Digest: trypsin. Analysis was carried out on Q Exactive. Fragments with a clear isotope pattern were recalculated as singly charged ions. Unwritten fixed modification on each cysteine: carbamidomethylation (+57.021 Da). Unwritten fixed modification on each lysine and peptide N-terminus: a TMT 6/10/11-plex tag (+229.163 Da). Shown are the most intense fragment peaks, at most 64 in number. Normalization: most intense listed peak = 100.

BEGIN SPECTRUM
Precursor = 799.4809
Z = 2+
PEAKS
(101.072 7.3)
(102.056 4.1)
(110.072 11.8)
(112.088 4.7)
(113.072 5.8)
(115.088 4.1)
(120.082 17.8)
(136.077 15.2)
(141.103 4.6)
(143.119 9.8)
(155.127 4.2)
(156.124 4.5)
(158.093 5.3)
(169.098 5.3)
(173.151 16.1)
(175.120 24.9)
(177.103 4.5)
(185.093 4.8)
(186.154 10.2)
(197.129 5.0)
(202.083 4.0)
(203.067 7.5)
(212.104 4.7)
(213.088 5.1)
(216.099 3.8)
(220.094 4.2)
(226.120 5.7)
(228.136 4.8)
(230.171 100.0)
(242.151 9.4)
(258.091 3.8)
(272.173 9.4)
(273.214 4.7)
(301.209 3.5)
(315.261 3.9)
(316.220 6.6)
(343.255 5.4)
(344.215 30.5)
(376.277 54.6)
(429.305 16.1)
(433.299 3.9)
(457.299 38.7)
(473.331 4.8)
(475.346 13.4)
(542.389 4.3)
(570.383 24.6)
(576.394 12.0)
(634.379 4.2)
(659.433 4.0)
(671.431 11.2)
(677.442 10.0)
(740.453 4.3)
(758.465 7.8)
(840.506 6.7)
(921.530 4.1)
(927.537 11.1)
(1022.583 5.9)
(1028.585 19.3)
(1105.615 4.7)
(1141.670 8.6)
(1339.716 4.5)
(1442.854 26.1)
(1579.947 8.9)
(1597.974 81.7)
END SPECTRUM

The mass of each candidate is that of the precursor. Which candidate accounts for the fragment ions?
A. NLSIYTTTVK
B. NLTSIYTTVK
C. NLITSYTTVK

Answer C: NLITSYTTVK.

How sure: 0.99
Peak labels: 136.077 is immonium Y, 230.171 is whole tag, 316.220 is a1, 344.215 is b1, 376.277 is y1, 429.305 is a2, 457.299 is b2, 475.346 is y2, 542.389 is a3, 570.383 is b3, 576.394 is y3, 659.433 is y4-H2O, 671.431 is b4, 677.442 is y4, 740.453 is b5-H2O, 758.465 is b5, 840.506 is y5, 921.530 is b6, 927.537 is y6, 1022.583 is b7, 1028.585 is y7, 1105.615 is b8-H2O, 1141.670 is y8, 1597.974 is p